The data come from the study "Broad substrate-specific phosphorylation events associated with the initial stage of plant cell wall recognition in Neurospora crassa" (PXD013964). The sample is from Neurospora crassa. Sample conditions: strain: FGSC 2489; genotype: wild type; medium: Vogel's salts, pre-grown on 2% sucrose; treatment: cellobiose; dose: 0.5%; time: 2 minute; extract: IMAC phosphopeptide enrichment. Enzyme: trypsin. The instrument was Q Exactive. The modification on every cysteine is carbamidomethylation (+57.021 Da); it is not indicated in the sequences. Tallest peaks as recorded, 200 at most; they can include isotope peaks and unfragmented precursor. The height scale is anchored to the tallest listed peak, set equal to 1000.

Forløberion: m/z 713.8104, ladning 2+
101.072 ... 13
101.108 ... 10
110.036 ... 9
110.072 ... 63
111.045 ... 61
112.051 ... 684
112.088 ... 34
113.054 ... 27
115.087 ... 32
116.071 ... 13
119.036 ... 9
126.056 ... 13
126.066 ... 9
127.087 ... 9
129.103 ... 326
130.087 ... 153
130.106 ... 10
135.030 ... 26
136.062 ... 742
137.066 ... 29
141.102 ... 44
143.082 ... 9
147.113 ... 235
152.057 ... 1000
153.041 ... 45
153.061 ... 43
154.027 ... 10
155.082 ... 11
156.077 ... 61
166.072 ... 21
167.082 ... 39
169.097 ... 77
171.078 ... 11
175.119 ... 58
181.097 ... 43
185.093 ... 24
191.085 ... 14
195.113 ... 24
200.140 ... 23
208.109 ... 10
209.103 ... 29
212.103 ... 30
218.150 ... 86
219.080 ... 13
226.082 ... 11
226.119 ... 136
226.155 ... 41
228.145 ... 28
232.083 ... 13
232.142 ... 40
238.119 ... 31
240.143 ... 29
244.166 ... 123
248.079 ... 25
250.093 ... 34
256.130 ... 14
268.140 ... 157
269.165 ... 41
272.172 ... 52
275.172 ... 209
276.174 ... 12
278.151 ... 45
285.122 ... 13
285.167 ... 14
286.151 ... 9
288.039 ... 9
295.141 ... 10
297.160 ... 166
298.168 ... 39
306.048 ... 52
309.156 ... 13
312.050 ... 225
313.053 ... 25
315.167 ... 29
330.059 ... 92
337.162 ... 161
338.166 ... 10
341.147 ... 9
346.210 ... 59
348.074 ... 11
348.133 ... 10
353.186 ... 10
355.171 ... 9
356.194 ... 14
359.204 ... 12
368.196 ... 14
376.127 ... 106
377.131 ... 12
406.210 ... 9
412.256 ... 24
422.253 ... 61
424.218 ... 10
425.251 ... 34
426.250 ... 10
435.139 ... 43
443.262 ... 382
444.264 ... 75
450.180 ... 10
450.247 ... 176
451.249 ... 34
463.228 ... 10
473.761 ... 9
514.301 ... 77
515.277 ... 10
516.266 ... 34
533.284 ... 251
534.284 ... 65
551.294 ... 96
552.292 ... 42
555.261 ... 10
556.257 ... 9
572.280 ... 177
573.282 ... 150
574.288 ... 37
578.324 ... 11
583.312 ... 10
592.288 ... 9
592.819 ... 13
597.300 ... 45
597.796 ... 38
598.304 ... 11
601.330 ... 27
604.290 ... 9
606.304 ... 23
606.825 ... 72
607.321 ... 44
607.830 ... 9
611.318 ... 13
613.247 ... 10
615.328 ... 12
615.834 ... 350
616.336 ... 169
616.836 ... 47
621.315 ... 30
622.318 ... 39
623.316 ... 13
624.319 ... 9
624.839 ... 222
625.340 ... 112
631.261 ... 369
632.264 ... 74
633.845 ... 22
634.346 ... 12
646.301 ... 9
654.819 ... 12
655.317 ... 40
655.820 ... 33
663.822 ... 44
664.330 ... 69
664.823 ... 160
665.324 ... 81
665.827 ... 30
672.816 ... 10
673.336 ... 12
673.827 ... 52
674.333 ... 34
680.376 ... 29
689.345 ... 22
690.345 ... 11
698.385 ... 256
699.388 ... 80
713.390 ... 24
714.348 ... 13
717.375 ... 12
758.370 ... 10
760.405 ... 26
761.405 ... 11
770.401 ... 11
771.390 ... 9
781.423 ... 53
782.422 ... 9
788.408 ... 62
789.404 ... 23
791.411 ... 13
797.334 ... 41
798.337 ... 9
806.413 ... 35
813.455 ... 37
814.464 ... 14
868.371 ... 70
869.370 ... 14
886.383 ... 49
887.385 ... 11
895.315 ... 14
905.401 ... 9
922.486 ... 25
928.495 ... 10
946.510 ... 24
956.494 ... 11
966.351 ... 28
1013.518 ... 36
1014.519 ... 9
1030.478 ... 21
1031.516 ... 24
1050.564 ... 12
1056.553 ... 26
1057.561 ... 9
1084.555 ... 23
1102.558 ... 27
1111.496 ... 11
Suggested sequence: (pyro)-QRS(ph)IT(ph)PSAPAGAK, almost certain, 99%
Mods: cyclisation to pyroglutamate on the N-terminus, phosphorylation on S3 and phosphorylation on T5; Monoisotopic mass: 1425.6055 Da; Matched intensity: 32%; Backbone bonds with an ion: 10 of 12; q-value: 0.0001; Protein's organism: Neurospora crassa; Neutral mass: 1425.606 Da
Fragment assignments: 443.262 y5, 631.261 b5-H3PO4, 129.103 y1-H2O, 698.385 y8, 147.113 y1, 275.172 y3, 450.247 b4-H3PO4, 337.162 b3-H3PO4, 664.823 parent-H3PO4^2+, 268.140 b2, 130.087 y1-NH3, 226.119 internal-PAG, 218.150 y2, 665.324 parent-H3PO4^2+ M+1, 699.388 y8 M+1, 514.301 y6, 444.264 y5 M+1, 632.264 b5-H3PO4 M+1, 346.210 y4, 781.423 y9-H3PO4, 886.383 b8-H3PO4, 435.139 b3, 112.088 Imm-R-NH3, 451.249 b4-H3PO4 M+1, 238.119 internal-PSA-H2O, 665.827 parent-H3PO4^2+ M+2, 240.143 a2, 680.376 y8-H2O, 966.351 b8-H2O, 601.330 y7, 200.140 y2-H2O, 256.130 internal-PSA, 895.315 b7-H2O, 101.072 Imm-Q, 276.174 y3 M+1, 1111.496 b11-H3PO4, 887.385 b8-H3PO4 M+1, 424.218 internal-PSAPA, 130.106 y1-H2O M+1, 101.108 Imm-K, 338.166 b3-H3PO4 M+1, 556.257 b11-H3PO4^2+, 782.422 y9-H3PO4 M+1